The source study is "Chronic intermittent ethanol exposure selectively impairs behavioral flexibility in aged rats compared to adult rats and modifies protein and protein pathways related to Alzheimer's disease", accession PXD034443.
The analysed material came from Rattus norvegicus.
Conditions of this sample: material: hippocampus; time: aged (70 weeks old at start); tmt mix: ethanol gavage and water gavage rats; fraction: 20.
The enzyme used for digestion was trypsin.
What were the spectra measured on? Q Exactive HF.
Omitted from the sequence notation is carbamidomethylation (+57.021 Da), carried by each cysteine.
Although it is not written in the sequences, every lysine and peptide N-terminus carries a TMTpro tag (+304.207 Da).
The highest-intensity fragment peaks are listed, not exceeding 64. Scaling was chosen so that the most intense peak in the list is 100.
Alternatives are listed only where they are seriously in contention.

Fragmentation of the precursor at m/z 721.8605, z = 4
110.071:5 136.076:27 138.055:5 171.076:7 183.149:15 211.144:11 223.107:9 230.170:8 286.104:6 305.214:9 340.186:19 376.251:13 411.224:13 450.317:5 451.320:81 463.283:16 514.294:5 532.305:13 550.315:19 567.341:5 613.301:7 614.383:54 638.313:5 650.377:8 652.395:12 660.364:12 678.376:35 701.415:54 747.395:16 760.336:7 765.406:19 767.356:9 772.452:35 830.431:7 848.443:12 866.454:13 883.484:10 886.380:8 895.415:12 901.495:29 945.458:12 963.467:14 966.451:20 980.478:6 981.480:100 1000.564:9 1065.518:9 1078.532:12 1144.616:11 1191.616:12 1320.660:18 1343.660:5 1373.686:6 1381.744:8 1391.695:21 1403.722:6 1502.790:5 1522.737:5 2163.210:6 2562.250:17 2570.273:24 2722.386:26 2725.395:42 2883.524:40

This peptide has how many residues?
22 residues.

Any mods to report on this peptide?
Yes, this peptide has oxidation on M14.

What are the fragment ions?
imm. Y	136.076
int PL-CO	183.149
int PL	211.144
intact tag	305.214
int PLE	340.186
b1	376.251
int PLEA	411.224
y1	451.320
b2	463.283
b3-H2O	532.305
b3	550.315
int PLEAMA	613.301
y2	614.383
a4	650.377
b4-H2O	660.364
b4	678.376
y3	701.415
b5-H2O	747.395
b5	765.406
y4	772.452
b6-H2O	848.443
b6	866.454
y5-H2O	883.484
y5	901.495
b7-H2O	963.467
b7	981.480
y6	1000.564
b8	1078.532
y8	1144.616
b9	1191.616
b10	1320.660
b11-H2O	1373.686
b11	1391.695
b12	1522.737

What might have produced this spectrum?
ASSQSTDPLEAMAM[+15.9949]GSVEASYK (85%); or ASSQSTDPLEAM[+15.9949]AMGSVEASYK (10%)
The peaks do not settle the modification site.